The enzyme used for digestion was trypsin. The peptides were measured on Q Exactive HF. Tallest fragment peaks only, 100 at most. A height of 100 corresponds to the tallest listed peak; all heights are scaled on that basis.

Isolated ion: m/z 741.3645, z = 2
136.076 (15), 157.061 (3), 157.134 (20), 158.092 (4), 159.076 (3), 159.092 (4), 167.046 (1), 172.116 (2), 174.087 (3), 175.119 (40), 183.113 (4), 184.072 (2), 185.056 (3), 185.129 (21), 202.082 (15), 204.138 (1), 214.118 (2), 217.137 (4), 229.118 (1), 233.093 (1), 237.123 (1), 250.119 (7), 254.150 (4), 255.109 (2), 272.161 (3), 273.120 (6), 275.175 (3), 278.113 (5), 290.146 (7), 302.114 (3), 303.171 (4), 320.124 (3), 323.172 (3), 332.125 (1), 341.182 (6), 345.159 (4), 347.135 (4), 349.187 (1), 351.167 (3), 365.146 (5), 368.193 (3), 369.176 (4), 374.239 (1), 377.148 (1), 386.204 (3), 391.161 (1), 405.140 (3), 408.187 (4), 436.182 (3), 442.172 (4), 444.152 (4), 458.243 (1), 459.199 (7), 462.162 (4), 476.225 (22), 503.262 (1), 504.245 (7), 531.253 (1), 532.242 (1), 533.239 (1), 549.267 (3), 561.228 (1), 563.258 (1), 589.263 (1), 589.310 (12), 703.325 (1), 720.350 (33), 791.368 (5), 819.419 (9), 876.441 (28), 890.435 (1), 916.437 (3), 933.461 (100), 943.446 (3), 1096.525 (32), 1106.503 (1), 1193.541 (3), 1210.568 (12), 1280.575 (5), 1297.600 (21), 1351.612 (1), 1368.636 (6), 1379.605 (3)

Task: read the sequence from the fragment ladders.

Precursor m/z = 741.3645, charge = 2+, neutral mass = 1480.714 Da.

y ions: C-terminus first, starting mass water plus a proton (19.018):
y1 175.119: +156.101 = R
y2 290.146: +115.027 = D
y3 476.225: +186.079 = W
y4 589.310: +113.085 = L/I
y5 720.350: +131.040 = M
y6 819.419: +99.069 = V
y7 876.441: +57.022 = G
y8 933.461: +57.020 = G
y9 1096.525: +163.064 = Y
y10 1210.568: +114.043 = N
y11 1297.600: +87.032 = S
y12 1368.636: +71.036 = A
From the final y ion to the full peptide (MH+): 113.09 = L/I

Here is the b series, read from the N-terminus and starting from a proton (1.007):
b2 185.129: +184.122 = possibly A + L/I (order not shown)
b3 272.161: +87.032 = S
b4 386.204: +114.043 = N
b5 549.267: +163.063 = Y

For the matched peptide, LASNYGGVMIWDR, the calculated mass is 1480.713 Da. Note that the steps do not separate L from I.

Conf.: 99%
Fragment ions: 136.08 -> imm(Y), 157.13 -> a2, 158.09 -> y1-NH3, 159.08 -> int AS, 159.09 -> imm(W), 174.09 -> int SN-CO, 175.12 -> y1, 184.07 -> int SN-H2O, 185.13 -> b2, 202.08 -> int SN, 214.12 -> int GGV, 250.12 -> int NY-CO, 254.15 -> b3-H2O, 272.16 -> b3, 273.12 -> y2-NH3, 278.11 -> int NY, 290.15 -> y2, 302.11 -> int WD, 345.16 -> int GGVM, 347.14 -> int SNY-H2O, 365.15 -> int SNY, 368.19 -> b4-H2O, 369.18 -> b4-NH3, 386.20 -> b4, 436.18 -> int ASNY, 459.20 -> y3-NH3, 476.23 -> y3, 531.25 -> b5-H2O, 532.24 -> b5-NH3, 549.27 -> b5, 589.26 -> b6-NH3, 589.31 -> y4, 703.33 -> y5-NH3, 720.35 -> y5, 819.42 -> y6, 876.44 -> y7, 916.44 -> y8-NH3, 933.46 -> y8, 1096.53 -> y9, 1193.54 -> y10-NH3, 1210.57 -> y10, 1280.58 -> y11-NH3, 1297.60 -> y11, 1351.61 -> y12-NH3, 1368.64 -> y12